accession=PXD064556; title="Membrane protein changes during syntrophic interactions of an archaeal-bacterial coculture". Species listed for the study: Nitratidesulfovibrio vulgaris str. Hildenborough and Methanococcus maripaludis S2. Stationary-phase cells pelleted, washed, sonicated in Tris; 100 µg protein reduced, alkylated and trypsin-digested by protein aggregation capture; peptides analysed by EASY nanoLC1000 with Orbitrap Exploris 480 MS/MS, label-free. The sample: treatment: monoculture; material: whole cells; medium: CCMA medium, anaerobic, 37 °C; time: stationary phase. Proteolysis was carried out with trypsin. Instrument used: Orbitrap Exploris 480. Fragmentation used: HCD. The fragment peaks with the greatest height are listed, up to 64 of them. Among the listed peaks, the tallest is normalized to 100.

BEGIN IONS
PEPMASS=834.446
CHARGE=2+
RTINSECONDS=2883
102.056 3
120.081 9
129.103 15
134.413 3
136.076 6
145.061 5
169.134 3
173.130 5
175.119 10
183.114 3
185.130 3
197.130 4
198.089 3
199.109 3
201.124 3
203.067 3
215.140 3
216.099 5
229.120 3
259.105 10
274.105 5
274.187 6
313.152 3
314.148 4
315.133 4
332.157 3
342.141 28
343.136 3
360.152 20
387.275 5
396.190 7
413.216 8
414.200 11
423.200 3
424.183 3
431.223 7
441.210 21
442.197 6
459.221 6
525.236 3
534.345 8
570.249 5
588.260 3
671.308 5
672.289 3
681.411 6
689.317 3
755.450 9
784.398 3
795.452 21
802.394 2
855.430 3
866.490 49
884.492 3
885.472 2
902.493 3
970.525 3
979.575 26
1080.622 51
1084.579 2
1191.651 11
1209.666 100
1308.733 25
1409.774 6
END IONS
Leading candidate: SGNTVETLANFFIVR (0.99)
Theoretical neutral mass: 1666.8679 Da | Intensity explained: 82% | From protein: Probable glucose-6-phosphate isomerase (pgi, Q6LXQ4) | Protein positions: 139-153 | Neutral mass: 1666.877 Da | Residues whose order the peaks leave open: S1-G2
Peak identities:
ion	m/z
y1	175.119
y2	274.187
y3	387.275
y4	534.345
y5	681.411
y6	795.452
y7	866.490
y8	979.575
y9	1080.622
y10	1209.666
y11	1308.733
y12	1409.774
b2	145.061
b3	259.105
b4	360.152
b5	459.221
b6	588.260
b7	689.317
b8	802.394
y10-H2O	1191.651
b4-H2O	342.141
b5-H2O	441.210
b5-NH3	442.197
b6-H2O	570.249
b7-H2O	671.308
b7-NH3	672.289
b9-H2O	855.430
a4	332.157
a5	431.223
int TV-CO	173.130
int TV-H2O	183.114
int LA	185.130
int TL-H2O	197.130
int NT-H2O	198.089
int TV	201.124
int TL	215.140
int NT	216.099
int VE	229.120
E immonium	102.056
F immonium	120.081